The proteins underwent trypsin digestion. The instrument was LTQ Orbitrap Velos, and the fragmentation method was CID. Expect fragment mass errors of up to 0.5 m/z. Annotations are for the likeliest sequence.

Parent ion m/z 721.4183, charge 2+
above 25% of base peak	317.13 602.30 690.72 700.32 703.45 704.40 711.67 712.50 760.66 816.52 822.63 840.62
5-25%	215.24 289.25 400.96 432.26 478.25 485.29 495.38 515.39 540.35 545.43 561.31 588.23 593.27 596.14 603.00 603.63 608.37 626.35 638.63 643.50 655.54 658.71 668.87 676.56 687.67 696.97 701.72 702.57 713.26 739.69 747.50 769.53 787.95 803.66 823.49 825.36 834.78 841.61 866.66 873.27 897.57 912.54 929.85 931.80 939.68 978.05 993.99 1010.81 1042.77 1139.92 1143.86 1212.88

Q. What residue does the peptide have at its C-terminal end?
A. R (arginine).

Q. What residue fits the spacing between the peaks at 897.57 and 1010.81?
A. The distance between the peaks is 113.24, which fits the residue mass of leucine or isoleucine (L/I), 113.08.

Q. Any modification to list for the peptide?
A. The answer is no.

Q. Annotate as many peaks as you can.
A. 432.26 is y3 +EQR; 545.43 is y4 +L; 602.30 is y5 +G; 703.45 is y6 +T; 816.52 is y7 +L; 1042.77 is y9 +LL; 626.35 is b7; 840.62 is b9 +LT; 897.57 is b10 +G; 1010.81 is b11 +L; 912.54 is y8-NH3; 495.38 is b6-H2O; 608.37 is b7-H2O; 822.63 is b9-H2O; 485.29 is a6; 712.50 is p-H2O^2+; 704.40 is y6 isotope; 823.49 is b9-H2O isotope; 841.61 is b9 isotope

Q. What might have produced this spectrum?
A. GGTAILLLTGLEQR (near certain)

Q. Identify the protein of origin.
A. Calmodulin-binding transcription activator 2 (CAMTA2, O94983), residues 321 to 334.

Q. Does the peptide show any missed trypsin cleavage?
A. Missed sites: 0.